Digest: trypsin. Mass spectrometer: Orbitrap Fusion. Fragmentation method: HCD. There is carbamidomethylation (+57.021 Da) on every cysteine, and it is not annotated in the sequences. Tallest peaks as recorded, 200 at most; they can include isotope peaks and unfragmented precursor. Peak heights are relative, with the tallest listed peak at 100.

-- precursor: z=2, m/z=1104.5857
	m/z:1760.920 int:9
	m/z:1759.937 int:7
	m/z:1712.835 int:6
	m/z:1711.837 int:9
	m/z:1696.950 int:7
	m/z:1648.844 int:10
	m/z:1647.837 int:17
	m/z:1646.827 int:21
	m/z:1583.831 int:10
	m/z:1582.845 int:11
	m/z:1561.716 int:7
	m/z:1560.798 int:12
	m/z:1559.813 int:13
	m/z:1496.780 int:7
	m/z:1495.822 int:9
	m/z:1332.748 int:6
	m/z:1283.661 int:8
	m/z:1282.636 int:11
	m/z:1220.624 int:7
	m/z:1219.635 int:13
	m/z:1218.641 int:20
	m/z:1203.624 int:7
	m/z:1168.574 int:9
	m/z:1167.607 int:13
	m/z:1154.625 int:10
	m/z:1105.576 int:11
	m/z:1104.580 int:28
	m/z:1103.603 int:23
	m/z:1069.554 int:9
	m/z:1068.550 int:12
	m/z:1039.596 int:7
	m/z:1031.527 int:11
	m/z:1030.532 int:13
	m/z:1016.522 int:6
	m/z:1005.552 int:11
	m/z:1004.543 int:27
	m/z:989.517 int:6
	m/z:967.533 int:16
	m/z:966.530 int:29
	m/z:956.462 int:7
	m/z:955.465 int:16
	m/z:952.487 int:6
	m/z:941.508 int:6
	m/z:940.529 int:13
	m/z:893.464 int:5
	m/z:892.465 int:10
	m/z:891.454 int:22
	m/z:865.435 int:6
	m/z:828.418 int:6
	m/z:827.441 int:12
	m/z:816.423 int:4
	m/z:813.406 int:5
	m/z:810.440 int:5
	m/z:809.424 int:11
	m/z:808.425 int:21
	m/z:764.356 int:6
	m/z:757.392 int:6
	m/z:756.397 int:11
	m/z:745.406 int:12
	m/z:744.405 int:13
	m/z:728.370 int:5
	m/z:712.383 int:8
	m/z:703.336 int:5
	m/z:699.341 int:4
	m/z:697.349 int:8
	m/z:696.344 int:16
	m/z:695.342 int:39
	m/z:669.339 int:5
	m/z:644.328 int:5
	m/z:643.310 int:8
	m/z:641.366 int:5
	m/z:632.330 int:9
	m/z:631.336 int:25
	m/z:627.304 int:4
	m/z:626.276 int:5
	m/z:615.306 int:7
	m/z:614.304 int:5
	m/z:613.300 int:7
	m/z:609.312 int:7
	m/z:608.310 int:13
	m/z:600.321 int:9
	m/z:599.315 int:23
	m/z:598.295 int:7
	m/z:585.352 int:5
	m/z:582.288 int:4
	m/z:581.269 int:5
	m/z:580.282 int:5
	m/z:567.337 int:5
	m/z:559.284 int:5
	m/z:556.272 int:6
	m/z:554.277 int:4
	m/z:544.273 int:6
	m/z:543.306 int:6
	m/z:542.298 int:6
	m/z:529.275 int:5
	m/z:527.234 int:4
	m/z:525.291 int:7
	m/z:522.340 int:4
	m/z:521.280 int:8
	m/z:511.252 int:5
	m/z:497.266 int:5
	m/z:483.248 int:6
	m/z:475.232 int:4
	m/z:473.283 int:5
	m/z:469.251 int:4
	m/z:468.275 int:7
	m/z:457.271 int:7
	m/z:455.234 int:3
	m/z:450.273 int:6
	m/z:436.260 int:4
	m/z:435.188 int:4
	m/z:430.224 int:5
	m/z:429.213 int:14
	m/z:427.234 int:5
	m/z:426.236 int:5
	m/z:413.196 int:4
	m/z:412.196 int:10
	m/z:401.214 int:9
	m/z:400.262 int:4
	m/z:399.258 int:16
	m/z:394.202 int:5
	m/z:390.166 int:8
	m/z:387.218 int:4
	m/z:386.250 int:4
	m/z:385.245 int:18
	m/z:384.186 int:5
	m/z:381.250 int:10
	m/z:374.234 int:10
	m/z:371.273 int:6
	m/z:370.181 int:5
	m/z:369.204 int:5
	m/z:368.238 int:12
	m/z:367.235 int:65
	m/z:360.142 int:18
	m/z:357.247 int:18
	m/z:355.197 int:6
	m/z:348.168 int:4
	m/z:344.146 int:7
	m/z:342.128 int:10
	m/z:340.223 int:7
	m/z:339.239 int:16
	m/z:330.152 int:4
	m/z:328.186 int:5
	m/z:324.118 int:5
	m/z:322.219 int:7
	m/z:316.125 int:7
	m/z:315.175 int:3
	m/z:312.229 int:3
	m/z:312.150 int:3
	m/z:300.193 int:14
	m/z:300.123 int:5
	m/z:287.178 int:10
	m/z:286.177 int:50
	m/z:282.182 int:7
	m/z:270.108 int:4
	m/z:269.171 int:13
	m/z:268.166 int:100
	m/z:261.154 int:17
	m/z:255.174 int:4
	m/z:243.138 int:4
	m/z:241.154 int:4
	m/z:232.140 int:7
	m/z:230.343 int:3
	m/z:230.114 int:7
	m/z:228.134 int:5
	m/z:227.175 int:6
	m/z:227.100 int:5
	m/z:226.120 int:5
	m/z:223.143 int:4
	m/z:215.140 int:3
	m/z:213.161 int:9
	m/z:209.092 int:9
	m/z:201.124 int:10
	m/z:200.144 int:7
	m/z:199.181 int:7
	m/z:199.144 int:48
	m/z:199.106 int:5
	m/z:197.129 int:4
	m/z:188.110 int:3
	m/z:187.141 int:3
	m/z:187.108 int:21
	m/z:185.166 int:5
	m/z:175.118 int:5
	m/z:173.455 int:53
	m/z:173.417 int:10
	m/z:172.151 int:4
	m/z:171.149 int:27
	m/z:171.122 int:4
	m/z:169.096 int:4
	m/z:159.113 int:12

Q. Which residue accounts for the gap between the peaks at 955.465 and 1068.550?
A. That is a gap of 113.085, so it matches leucine or isoleucine (L/I) (residue mass 113.084).

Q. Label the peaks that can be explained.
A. 261.154 -> y2 +NK, 374.234 -> y3 +I, 521.280 -> y4 +M[+15.9949], 608.310 -> y5 +S, 695.342 -> y6 +S, 808.425 -> y7 +I, 955.465 -> y8 +M[+15.9949], 1068.550 -> y9 +L, 1167.607 -> y10 +V, 1282.636 -> y11 +D, 199.144 -> b2 +VV, 286.177 -> b3 +S, 385.245 -> b4 +V, 585.352 -> b6 +IS, 1004.543 -> y9-CH4SO, 1218.641 -> y11-CH4SO, 1559.813 -> y15-CH4SO, 1759.937 -> y17-CH4SO, 268.166 -> b3-H2O, 367.235 -> b4-H2O, 1495.822 -> b15-H2O, 1496.780 -> b15-NH3, 1582.845 -> b16-H2O, 171.149 -> a2, 1104.580 -> precursor^2, 282.182 -> SVI-H2O internal, 300.193 -> SVI internal, 316.125 -> SGGN internal, 328.186 -> IDV internal, 399.258 -> VSVI internal, 473.283 -> VLM[+15.9949]I internal, 172.151 -> a2 M+1, 269.171 -> b3-H2O M+1, 287.178 -> b3 M+1, 368.238 -> b4-H2O M+1, 386.250 -> b4 M+1, 400.262 -> VSVI internal M+1, 609.312 -> y5 M+1, 696.344 -> y6 M+1, 697.349 -> y6 M+2, 809.424 -> y7 M+1, 956.462 -> y8 M+1, 1005.552 -> y9-CH4SO M+1, 1069.554 -> y9 M+1, 1219.635 -> y11-CH4SO M+1

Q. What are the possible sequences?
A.
1) VVSVISGGNIDVLM[+15.9949]ISSM[+15.9949]INK [0.99]